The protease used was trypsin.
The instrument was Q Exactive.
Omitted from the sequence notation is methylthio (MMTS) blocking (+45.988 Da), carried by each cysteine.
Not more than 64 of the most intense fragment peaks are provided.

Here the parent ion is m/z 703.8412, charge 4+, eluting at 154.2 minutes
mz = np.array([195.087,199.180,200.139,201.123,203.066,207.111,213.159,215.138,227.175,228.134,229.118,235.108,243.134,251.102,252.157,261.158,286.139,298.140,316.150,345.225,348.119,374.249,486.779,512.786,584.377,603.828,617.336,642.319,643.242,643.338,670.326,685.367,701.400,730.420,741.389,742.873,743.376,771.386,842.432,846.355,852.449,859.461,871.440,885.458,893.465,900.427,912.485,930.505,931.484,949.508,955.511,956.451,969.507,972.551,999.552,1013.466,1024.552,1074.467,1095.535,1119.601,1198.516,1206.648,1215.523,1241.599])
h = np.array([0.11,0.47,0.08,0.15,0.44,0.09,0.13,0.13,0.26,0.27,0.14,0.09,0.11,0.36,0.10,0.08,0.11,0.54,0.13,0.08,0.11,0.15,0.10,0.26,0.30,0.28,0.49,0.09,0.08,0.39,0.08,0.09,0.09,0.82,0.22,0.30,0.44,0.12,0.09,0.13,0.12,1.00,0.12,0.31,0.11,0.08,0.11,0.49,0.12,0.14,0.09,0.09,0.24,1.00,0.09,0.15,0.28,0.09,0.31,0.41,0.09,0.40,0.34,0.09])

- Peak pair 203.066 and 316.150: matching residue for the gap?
  It works out to 113.084, which fits leucine or isoleucine (L/I) (residue mass 113.084).

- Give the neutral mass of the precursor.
  2811.336 Da, from (m/z − 1.00728) × 4.

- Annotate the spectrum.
  374.249 is y3 +AKR, 617.336 is y5 +NE, 730.420 is y6 +L, 859.461 is y7 +E, 972.551 is y8 +L, 486.779 is y8++, 1119.601 is y9 +F, 1206.648 is y10 +S, 603.828 is y10++, 685.367 is y11++ +Y, 742.873 is y12++ +D, 871.440 is y15++ +SGI, 1095.535 is y19++, 203.066 is b2 +DS, 316.150 is b3 +L, 956.451 is b9, 1215.523 is b12 +DSG, 842.432 is y7-NH3, 955.511 is y8-NH3, 1013.466 is y18-NH3++, 298.140 is b3-H2O, 195.087 is int(GH), 199.180 is int(LL-CO), 200.139 is int(AK), 201.123 is int(SL), 207.111 is int(SF-CO), 215.138 is int(LE-CO), 227.175 is int(LL), 228.134 is int(LN), 229.118 is int(ID), 235.108 is int(SF), 243.134 is int(LE), 251.102 is int(YS), 261.158 is int(FL), 286.139 is int(GID), 743.376 is y12++ iso1

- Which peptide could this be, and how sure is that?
  1. DSLLGHFEGDSGIDYSFLELNEAKR | 0.99

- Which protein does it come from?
  Midasin (MDN1, Q12019), residues 206 to 230.